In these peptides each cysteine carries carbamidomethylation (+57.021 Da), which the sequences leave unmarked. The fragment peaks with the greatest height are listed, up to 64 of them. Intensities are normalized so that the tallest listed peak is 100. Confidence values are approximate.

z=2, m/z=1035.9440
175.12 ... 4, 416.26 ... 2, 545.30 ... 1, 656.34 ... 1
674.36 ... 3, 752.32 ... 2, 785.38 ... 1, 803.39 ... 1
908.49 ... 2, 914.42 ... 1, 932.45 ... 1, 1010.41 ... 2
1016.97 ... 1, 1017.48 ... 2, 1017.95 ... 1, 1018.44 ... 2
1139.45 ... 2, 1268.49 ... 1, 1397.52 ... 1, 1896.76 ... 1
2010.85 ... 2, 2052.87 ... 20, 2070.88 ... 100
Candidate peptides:
- AKQEEKEEEEEEEAVAR with a calcium ion in place of two protons (+37.947 Da) (unlocalised): 0.40
Measured neutral mass: 2069.873 Da
Peak labels: parent (2070.88) | y1 (175.12) | y4 (416.26) | b8 (1010.41) | b9 (1139.45) | y5 (545.30) | y6-H2O (656.34) | b10 (1268.49) | y8 (932.45) | y7 (803.39) | b16 (1896.76) | b11 (1397.52) | y7-H2O (785.38) | y8-H2O (914.42)

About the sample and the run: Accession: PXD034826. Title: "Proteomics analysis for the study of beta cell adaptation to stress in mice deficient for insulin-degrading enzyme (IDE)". Source species: Mus musculus. The sample: strain: NOD; material: pancreatic islets. The protease here was trypsin. The instrument was timsTOF. Where isotope peaks gave a fragment's charge, it was converted to its singly charged m/z.